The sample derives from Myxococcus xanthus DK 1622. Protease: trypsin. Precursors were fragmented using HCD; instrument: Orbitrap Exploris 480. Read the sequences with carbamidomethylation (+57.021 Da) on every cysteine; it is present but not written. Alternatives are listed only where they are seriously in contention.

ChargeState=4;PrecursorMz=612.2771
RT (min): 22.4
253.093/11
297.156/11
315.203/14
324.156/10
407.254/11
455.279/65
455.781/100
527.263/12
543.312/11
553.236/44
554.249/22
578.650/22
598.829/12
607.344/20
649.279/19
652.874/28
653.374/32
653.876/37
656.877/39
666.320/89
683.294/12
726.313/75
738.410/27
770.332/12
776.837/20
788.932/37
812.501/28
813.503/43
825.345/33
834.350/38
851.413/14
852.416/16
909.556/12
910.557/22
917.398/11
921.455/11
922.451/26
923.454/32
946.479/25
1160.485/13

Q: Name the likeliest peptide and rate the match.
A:
1. DHSVNLLDTPGHQDFSEDTYR - almost certain, 99%

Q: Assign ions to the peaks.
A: 683.294 (y5), 770.332 (y6), 917.398 (y7), 1160.485 (y9), 649.279 (y10^2+), 726.313 (y12^2+), 776.837 (y13^2+), 834.350 (y14^2+), 253.093 (b2), 553.236 (b5), 666.320 (b6), 825.345 (y14-H2O^2+)